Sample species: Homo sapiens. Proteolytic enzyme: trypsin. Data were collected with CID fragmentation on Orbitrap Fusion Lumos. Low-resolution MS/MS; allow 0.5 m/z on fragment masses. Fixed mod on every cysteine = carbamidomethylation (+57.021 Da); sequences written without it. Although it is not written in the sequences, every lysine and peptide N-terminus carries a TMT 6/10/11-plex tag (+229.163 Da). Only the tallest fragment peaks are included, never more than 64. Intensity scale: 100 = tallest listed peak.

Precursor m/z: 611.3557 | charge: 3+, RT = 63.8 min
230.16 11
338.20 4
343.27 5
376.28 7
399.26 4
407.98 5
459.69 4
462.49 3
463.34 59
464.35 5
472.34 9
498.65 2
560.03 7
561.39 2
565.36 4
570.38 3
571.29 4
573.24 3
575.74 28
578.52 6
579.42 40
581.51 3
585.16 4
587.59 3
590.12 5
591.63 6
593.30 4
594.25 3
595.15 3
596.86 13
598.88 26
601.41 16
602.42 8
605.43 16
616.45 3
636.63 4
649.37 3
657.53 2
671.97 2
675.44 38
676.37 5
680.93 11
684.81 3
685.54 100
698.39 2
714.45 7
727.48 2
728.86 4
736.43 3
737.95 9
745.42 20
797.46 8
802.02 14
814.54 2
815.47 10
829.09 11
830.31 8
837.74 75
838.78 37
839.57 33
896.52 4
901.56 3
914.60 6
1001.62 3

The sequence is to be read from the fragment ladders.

Precursor at m/z 611.3557 and 3+, hence neutral mass 1831.045 Da.

y ions in order from the C-terminus, measured from water plus a proton (19.018):
y1 376.28: +357.26 = K(+229.16)
y2 463.34: +87.06 = S
y4 675.44: +212.10 = a gap consistent with D + P, or L/I + V
The gap from the last y ion to the whole peptide (MH+) is 1156.61, which corresponds to residues not identified by this step

The b series goes from the N-terminus, and its starting value is a proton (1.007):
b1 343.27: +342.26 = L/I with the terminal +229.16
b2 472.34: +129.07 = E
b3 601.41: +129.07 = E
b4 714.45: +113.04 = L/I
b5 815.47: +101.02 = T
b6 914.60: +99.13 = V
b7 1001.62: +87.02 = S

Given the precursor mass, the b ion at 1001.62 and the y ion at 675.44 break bonds that are 156.00 apart: R

What the steps support is LEELTVSR<gap 212.10>SK; they leave the rest open. L = Leu or Ile.

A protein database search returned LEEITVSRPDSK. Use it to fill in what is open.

- PD: calculated 212.080, observed 212.10
Calculated mass 1831.046 Da; observed 1831.045 Da.

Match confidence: 99%
Ions assigned: 343.27 b1; 376.28 y1; 463.34 y2; 464.35 y2 iso1; 472.34 b2; 560.03 y8²⁺; 579.42 b8²⁺; 601.41 b3; 602.42 b3 iso1; 605.43 precursor-H2O³⁺; 616.45 y9²⁺; 675.44 y4; 680.93 y10²⁺; 685.54 b10²⁺; 714.45 b4; 745.42 y11²⁺; 797.46 b5-H2O; 814.54 y5-NH3; 815.47 b5; 896.52 b6-H2O; 901.56 y6-NH3; 914.60 b6; 1001.62 b7